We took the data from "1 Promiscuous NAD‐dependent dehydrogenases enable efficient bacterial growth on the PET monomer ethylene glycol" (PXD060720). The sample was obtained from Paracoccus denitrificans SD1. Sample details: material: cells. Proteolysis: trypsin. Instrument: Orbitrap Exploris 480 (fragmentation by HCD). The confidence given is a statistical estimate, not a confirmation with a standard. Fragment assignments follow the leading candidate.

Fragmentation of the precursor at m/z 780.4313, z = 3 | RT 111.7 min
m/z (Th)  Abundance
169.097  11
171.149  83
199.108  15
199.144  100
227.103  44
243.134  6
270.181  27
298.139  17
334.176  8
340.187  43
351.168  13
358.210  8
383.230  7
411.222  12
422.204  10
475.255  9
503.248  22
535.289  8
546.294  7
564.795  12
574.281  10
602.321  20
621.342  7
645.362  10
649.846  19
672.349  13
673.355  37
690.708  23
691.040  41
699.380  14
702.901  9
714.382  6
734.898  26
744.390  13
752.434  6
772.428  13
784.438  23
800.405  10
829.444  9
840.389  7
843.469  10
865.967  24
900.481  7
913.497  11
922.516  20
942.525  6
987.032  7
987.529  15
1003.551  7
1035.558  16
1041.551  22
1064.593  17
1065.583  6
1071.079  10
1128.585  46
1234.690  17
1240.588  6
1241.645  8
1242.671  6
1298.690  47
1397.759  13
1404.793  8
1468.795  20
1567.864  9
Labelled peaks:
351.168 → y(3)
422.204 → y(4)
535.289 → y(5)
672.349 → y(6)
800.405 → y(7)
913.497 → y(8)
1041.551 → y(10)
1128.585 → y(11)
564.795 → y(11)++
1241.645 → y(12)
621.342 → y(12)++
1298.690 → y(13)
649.846 → y(13)++
1397.759 → y(14)
699.380 → y(14)++
1468.795 → y(15)
734.898 → y(15)++
1567.864 → y(16)
784.438 → y(16)++
865.967 → y(17)++
922.516 → y(18)++
987.032 → y(19)++
1035.558 → y(20)++
690.708 → y(20)+++
1071.079 → y(21)++
714.382 → y(21)+++
199.144 → b(2)
270.181 → b(3)
772.428 → b(7)
942.525 → b(9)
358.210 → y(4)-CH4SO
1234.690 → y(13)-CH4SO
1404.793 → y(15)-CH4SO
702.901 → y(15)-CH4SO++
752.434 → y(16)-CH4SO++
1003.551 → y(20)-CH4SO++
171.149 → a(2)
169.097 → internal AP
199.108 → internal PE-CO
227.103 → internal PE
243.134 → internal EL
298.139 → internal APE
334.176 → internal YVA
340.187 → internal PEL
411.222 → internal APEL
503.248 → internal PELY
602.321 → internal PELYV
673.355 → internal PELYVA
691.040 → y(20)+++ 13C
987.529 → y(19)++ 13C
Candidate: VVAPELYVAVGISGAIQHLAGM[+15.9949]K
Probability correct: 99%
Formula: C106H175N27O30S; Calculated mass: 2338.2719 Da; Precursor mass error: +0.1 ppm; Intensity explained: 89%; Backbone bonds with an ion: 18 of 22; Species: Paracoccus denitrificans; Residues whose order the peaks leave open: G14-A15, G21-K23